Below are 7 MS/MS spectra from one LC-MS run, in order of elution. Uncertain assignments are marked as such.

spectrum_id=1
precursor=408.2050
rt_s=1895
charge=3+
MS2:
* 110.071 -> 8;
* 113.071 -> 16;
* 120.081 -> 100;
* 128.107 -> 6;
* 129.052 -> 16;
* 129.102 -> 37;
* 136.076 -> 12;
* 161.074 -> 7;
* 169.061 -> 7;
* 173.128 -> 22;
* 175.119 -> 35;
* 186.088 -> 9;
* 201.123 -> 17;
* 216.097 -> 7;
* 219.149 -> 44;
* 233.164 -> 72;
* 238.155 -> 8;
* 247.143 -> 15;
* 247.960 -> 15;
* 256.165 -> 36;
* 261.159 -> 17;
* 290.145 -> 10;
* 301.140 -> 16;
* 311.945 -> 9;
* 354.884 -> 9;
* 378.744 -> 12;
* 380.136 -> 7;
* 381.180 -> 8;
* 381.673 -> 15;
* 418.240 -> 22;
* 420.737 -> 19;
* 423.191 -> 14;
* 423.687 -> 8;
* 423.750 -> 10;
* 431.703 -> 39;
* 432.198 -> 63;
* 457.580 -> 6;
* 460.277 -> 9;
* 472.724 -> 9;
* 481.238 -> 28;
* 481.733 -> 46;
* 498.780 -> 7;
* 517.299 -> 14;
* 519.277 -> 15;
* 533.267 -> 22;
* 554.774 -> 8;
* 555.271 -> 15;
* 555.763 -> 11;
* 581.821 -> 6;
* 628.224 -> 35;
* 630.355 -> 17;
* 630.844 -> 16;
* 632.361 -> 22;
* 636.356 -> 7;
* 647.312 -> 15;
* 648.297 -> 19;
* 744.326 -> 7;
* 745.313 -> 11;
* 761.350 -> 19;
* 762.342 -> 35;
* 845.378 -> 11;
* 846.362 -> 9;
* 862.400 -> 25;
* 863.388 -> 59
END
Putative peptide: LFVTNN[Deamidated]DKDR, weak, 55%; or LFVTN[Deamidated]NDKDR, weak, 40%
Annotation (top candidate): 120.081 -> immonium F, 173.128 -> int. VT-CO, 175.119 -> y1, 201.123 -> int. VT, 216.097 -> int. TN, 219.149 -> int. FV-CO, 233.164 -> a2, 247.143 -> int. FV, 261.159 -> b2, 290.145 -> y2, 381.673 -> y6^2, 418.240 -> y3, 423.191 -> y7-H2O^2, 423.687 -> y7-NH3^2, 432.198 -> y7^2, 472.724 -> y8-H2O^2, 481.733 -> y8^2, 533.267 -> y4, 555.271 -> y9^2, 648.297 -> y5, 744.326 -> y6-H2O, 745.313 -> y6-NH3, 762.342 -> y6, 845.378 -> y7-H2O, 846.362 -> y7-NH3, 863.388 -> y7

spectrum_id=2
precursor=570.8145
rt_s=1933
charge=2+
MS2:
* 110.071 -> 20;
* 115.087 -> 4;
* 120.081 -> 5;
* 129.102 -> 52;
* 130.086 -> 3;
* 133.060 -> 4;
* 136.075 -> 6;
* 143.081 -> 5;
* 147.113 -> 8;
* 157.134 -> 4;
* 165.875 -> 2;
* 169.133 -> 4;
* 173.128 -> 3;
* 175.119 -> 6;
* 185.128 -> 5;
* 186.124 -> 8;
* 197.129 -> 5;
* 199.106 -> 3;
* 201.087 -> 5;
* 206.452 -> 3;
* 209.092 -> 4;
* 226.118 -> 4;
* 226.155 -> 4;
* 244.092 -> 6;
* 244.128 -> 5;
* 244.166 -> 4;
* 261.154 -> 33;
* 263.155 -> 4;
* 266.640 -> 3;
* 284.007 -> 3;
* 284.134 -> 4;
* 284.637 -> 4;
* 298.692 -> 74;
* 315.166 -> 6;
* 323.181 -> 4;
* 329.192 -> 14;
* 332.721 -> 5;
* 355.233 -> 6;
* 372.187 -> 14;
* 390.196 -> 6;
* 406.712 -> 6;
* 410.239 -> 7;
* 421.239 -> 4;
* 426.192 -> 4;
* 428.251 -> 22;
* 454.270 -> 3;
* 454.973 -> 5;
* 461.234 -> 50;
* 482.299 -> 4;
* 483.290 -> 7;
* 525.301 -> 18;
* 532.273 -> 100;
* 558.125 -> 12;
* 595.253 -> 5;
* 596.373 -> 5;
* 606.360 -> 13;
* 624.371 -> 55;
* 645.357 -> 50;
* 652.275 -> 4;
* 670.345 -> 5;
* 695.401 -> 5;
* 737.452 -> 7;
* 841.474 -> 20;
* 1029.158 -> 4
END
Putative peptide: [Acetyl]-KEPVLAAENK, strong, 90%; or K[Acetyl]EPVLAAENK, very weak, 10%
Chemical formula: C50H85N13O17; Mass error: -3.7 ppm; Intensity explained: 46%; Residues the ladder does not order: K1-E2, P3-V4
Annotation (top candidate): 129.102 -> y1-H2O, 130.086 -> y1-NH3, 147.113 -> y1, 244.128 -> y2-NH3, 261.154 -> y2, 266.640 -> y5^2, 323.181 -> y6^2, 355.233 -> int. VLAA, 372.187 -> y3-H2O, 390.196 -> y3, 421.239 -> y8^2, 461.234 -> y4, 532.273 -> y5, 645.357 -> y6, 841.474 -> y8

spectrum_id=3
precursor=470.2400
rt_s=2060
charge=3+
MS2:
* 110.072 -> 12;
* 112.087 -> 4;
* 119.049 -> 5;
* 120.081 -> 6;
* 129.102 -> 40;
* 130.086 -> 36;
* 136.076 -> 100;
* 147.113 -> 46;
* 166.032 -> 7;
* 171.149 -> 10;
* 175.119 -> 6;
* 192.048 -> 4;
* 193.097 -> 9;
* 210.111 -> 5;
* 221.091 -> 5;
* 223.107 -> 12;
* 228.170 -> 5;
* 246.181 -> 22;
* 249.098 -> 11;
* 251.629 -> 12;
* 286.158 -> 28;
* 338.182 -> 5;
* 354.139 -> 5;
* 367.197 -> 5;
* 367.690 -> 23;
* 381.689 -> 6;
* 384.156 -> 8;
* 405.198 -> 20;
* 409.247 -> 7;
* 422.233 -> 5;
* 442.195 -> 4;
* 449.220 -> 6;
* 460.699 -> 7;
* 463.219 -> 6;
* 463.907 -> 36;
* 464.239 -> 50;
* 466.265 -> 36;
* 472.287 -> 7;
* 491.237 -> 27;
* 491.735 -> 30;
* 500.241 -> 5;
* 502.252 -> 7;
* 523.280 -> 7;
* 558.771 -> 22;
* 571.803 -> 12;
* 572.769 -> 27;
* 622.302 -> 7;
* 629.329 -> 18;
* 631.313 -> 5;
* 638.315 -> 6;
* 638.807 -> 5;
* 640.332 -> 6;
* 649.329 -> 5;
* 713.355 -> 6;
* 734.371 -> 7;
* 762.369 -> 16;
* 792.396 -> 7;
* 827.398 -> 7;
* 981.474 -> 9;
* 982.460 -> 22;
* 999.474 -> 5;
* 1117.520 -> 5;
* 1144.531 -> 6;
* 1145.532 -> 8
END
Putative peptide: QHRPPYYGYVK at M+1, strong, 90%
Chemical formula: C67H94N18O16; Intensity explained: 76%; Residues the ladder does not order: none
Annotation: 110.072 -> immonium H, 112.087 -> immonium R-NH3, 129.102 -> y1-H2O, 130.086 -> y1-NH3, 136.076 -> immonium Y, 147.113 -> y1, 193.097 -> int. YG-CO, 221.091 -> int. YG, 228.170 -> y2-H2O, 246.181 -> y2, 249.098 -> b2-NH3, 251.629 -> b4-NH3^2, 381.689 -> b6-NH3^2, 384.156 -> int. YYG, 405.198 -> b3-NH3, 409.247 -> y3, 422.233 -> b3, 463.219 -> b7-NH3^2, 463.907 -> p-H2O^3, 464.239 -> p-NH3^3, 466.265 -> y4, 491.237 -> b8-H2O^2, 491.735 -> b8-NH3^2, 500.241 -> b8^2, 502.252 -> b4-NH3, 571.803 -> y9^2, 572.769 -> b9-H2O^2, 622.302 -> b10-H2O^2, 629.329 -> y5, 631.313 -> b10^2, 640.332 -> y10^2, 762.369 -> b6-NH3, 792.396 -> y6, 981.474 -> b8-H2O, 982.460 -> b8-NH3, 999.474 -> b8, 1144.531 -> b9-H2O, 1145.532 -> b9-NH3

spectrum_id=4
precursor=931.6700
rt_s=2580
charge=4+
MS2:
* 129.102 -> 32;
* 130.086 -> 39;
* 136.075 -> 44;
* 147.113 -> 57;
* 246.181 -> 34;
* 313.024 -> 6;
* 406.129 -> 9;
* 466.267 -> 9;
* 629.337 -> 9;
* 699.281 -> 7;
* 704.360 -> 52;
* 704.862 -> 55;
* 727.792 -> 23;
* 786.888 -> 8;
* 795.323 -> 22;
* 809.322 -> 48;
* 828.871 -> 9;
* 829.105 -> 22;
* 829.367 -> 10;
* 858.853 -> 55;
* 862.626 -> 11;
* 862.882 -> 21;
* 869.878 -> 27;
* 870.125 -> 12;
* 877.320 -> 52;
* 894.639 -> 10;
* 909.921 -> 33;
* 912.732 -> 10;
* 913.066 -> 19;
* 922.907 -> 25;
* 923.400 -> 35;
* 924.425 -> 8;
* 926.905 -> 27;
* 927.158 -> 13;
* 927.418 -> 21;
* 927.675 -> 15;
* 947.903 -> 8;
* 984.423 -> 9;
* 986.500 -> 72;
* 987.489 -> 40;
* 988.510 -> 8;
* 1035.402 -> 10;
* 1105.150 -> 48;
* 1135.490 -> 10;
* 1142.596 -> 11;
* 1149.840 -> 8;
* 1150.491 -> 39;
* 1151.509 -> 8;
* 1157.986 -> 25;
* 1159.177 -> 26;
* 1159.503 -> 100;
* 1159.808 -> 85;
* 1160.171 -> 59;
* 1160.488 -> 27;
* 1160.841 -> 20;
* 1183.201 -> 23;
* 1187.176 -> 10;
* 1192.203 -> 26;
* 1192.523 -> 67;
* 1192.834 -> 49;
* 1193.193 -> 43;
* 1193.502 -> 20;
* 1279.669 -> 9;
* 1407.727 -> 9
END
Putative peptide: DEVDEYRRHWWRC[Carbamidomethyl]NGPC[Carbamidomethyl]QHRPPYYGYVK, strong, 90%
Chemical formula: C166H231N51O45S2; Mass error: -7.7 ppm; Intensity explained: 37%; Residues the ladder does not order: D1-C17, P21-Y23, G25-Y26
Annotation: 129.102 -> y1-H2O, 130.086 -> y1-NH3, 136.075 -> immonium Y, 147.113 -> y1, 246.181 -> y2, 466.267 -> y4, 629.337 -> y5, 704.360 -> y11^2, 704.862 -> y11^2 M+1, 909.921 -> y15-NH3^2, 927.158 -> p-H2O^4, 927.418 -> p-NH3^4, 927.675 -> p-NH3^4 M+1, 986.500 -> y8, 1142.596 -> y9, 1150.491 -> b17-NH3^2, 1160.171 -> b26^3, 1193.193 -> b27^3, 1279.669 -> y10, 1407.727 -> y11

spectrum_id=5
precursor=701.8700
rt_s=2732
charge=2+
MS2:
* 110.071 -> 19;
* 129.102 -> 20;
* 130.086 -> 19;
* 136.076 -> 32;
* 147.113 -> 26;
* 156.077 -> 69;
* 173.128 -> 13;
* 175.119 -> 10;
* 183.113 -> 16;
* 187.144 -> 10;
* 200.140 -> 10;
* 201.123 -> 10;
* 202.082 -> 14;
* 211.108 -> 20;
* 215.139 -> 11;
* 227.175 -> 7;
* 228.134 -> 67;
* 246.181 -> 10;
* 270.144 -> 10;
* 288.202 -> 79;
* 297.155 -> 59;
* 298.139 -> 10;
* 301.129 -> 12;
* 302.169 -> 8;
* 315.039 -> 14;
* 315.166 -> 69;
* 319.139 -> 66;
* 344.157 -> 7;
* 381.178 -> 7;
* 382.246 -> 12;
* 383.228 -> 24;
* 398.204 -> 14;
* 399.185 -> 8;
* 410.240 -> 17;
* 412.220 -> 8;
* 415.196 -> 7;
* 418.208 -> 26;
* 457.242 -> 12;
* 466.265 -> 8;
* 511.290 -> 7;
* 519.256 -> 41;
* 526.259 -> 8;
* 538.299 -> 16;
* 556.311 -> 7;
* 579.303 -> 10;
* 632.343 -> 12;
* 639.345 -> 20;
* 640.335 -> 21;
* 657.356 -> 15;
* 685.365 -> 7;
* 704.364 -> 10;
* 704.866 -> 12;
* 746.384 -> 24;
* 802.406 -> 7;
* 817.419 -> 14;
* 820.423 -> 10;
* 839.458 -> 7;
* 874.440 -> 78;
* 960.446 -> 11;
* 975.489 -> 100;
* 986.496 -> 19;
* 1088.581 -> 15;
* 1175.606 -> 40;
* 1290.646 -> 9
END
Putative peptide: INSLTGANITVYH, very strong, 99%
Chemical formula: C62H99N17O20; Mass error: +0.2 ppm; Intensity explained: 70%; Residues the ladder does not order: I1-N2
Annotation: 110.071 -> immonium H, 136.076 -> immonium Y, 156.077 -> y1, 173.128 -> int. SL-CO, 183.113 -> int. SL-H2O, 187.144 -> int. LT-CO, 200.140 -> a2, 201.123 -> int. SL, 202.082 -> int. NS, 211.108 -> b2-NH3, 215.139 -> int. LT, 228.134 -> b2, 297.155 -> b3-H2O, 298.139 -> b3-NH3, 301.129 -> y2-H2O, 302.169 -> int. SLT, 315.166 -> b3, 319.139 -> y2, 344.157 -> int. TGAN, 410.240 -> b4-H2O, 418.208 -> y3, 511.290 -> b5-H2O, 519.256 -> y4, 579.303 -> y11-H2O^2, 632.343 -> y5, 639.345 -> b7-H2O, 640.335 -> b7-NH3, 657.356 -> b7, 746.384 -> y6, 817.419 -> y7, 874.440 -> y8, 975.489 -> y9, 1088.581 -> y10, 1175.606 -> y11

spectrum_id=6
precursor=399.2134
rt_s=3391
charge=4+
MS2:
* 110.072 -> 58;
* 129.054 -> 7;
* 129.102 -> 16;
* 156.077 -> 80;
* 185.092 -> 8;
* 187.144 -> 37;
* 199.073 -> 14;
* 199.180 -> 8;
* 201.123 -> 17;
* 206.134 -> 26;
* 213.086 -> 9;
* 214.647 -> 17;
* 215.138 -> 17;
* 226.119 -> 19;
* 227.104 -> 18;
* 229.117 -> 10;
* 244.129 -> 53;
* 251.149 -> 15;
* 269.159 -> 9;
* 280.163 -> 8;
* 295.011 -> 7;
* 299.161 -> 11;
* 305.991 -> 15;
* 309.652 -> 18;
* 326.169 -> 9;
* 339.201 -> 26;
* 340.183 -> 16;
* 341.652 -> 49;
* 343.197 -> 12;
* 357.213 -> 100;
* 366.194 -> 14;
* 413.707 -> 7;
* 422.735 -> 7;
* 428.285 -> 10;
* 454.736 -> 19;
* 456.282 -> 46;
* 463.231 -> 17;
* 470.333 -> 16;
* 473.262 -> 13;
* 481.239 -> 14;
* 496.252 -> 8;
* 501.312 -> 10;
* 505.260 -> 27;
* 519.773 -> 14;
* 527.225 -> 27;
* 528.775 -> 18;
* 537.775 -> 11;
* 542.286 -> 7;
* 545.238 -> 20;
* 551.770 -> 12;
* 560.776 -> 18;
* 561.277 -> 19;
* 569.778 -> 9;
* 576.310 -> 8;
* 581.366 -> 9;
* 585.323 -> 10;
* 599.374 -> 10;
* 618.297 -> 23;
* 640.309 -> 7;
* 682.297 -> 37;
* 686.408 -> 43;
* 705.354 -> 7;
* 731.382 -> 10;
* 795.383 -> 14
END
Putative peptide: KDLVETLLHEM[Oxidation]IH, very strong, 99%
Chemical formula: C70H116N18O22S; Mass error: +0.8 ppm; Intensity explained: 70%; Residues the ladder does not order: K1-D2, E10-M11
Annotation: 110.072 -> immonium H, 156.077 -> y1, 187.144 -> int. TL-CO, 201.123 -> int. DL-CO, 215.138 -> int. TL, 226.119 -> b2-H2O, 227.104 -> b2-NH3, 229.117 -> int. DL, 244.129 -> b2, 251.149 -> y2-H2O, 269.159 -> y2, 309.652 -> y5-CH4SO^2, 339.201 -> b3-H2O, 340.183 -> b3-NH3, 341.652 -> y5^2, 357.213 -> b3, 422.735 -> y7-CH4SO^2, 428.285 -> a4, 454.736 -> y7^2, 456.282 -> b4, 473.262 -> y8-CH4SO^2, 481.239 -> y4-CH4SO, 496.252 -> y8-H2O^2, 505.260 -> y8^2, 527.225 -> y4-H2O, 545.238 -> y4, 560.776 -> y9-H2O^2, 561.277 -> y9-H2O^2 M+1, 569.778 -> y9^2, 585.323 -> b5, 618.297 -> y5-CH4SO, 682.297 -> y5, 731.382 -> y6-CH4SO, 795.383 -> y6

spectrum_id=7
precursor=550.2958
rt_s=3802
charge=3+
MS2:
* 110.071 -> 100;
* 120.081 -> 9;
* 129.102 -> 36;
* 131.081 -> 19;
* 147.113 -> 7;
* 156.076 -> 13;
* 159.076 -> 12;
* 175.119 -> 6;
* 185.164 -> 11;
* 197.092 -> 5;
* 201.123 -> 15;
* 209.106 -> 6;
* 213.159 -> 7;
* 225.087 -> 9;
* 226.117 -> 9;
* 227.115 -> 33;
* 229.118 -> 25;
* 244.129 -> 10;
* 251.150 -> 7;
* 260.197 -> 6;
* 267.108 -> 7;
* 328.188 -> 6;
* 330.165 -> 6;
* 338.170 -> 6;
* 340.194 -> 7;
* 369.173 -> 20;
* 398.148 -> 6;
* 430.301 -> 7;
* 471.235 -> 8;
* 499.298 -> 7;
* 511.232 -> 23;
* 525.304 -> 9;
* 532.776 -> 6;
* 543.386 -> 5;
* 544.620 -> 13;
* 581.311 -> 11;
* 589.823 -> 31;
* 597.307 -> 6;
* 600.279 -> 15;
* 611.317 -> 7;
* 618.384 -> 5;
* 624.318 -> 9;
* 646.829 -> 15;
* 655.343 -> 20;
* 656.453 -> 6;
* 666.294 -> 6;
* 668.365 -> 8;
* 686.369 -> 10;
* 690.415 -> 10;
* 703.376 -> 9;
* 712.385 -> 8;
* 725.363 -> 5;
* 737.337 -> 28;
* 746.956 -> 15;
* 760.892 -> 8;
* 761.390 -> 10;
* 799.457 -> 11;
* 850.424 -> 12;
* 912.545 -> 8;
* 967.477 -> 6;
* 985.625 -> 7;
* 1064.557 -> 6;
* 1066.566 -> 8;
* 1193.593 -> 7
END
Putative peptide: KDLVETLLHEMIHA, very strong, 99%
Chemical formula: C73H121N19O22S; Mass error: +0.1 ppm; Intensity explained: 69%; Residues the ladder does not order: H13-A14
Annotation: 110.071 -> immonium H, 185.164 -> int. LV-CO, 201.123 -> int. DL-CO, 213.159 -> int. LV, 226.117 -> b2-H2O, 227.115 -> y2, 229.118 -> int. DL, 244.129 -> b2, 251.150 -> int. LH, 267.108 -> int. HE, 328.188 -> int. DLV, 330.165 -> int. VET, 340.194 -> y3, 369.173 -> y6^2, 398.148 -> int. HEM, 471.235 -> y4, 511.232 -> int. LHEM, 525.304 -> b9^2, 532.776 -> y9^2, 544.620 -> p-NH3^3, 581.311 -> b10-NH3^2, 589.823 -> b10^2, 597.307 -> y10^2, 600.279 -> y5, 646.829 -> y11^2, 655.343 -> b11^2, 668.365 -> b6-H2O, 686.369 -> b6, 703.376 -> y12^2, 737.337 -> y6, 760.892 -> y13^2, 761.390 -> y13^2 M+1, 799.457 -> b7, 850.424 -> y7, 912.545 -> b8, 1064.557 -> y9, 1193.593 -> y10

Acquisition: Sample from Homo sapiens. MS2 fragmentation method: HCD.